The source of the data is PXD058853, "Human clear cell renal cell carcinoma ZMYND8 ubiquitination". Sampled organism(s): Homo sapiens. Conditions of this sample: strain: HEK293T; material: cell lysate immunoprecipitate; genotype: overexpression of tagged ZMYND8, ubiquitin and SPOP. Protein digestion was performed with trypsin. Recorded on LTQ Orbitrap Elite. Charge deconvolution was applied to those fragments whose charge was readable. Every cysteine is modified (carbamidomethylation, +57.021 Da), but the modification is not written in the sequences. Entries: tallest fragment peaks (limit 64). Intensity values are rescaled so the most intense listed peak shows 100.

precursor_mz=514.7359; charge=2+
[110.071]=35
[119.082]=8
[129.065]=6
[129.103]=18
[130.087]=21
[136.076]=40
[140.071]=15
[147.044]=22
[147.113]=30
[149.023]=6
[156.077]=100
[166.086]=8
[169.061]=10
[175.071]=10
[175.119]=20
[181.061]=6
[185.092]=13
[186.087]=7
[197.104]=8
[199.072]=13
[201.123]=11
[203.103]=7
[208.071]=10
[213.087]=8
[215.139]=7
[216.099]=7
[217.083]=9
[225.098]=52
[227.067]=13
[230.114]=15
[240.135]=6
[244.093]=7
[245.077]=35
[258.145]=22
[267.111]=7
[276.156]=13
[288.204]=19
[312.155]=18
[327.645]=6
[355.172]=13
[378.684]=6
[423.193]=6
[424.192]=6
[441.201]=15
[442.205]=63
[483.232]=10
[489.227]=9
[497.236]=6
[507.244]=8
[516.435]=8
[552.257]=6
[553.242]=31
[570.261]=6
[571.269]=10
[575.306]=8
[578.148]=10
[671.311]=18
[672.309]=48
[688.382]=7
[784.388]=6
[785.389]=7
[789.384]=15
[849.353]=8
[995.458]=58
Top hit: EDITQSAQH
Probability: 0.99
Formula: C41H65N13O18; Theoretical neutral mass: 1027.4571 Da; Precursor mass error: +0.2 ppm; Backbone bonds with an ion: 6 of 8; Source protein: Interleukin enhancer-binding factor 3 (ILF3, Q12906); Protein positions: 312-320; Taxon: Homo sapiens; Neutral mass: 1027.457 Da; Residues the ladder does not order: E1-D2, A7-Q8
Assigned peaks: 110.071 (immonium H); 156.077 (y1+); 217.083 (a2+); 227.067 (b2-H2O+); 245.077 (b2+); 267.111 (y2-NH3+); 327.645 (y6-NH3++); 355.172 (y3+); 424.192 (y4-H2O+); 441.201 (b4-H2O+); 442.205 (y4+); 552.257 (y5-H2O+); 553.242 (y5-NH3+); 570.261 (y5+); 671.311 (y6+); 784.388 (y7+)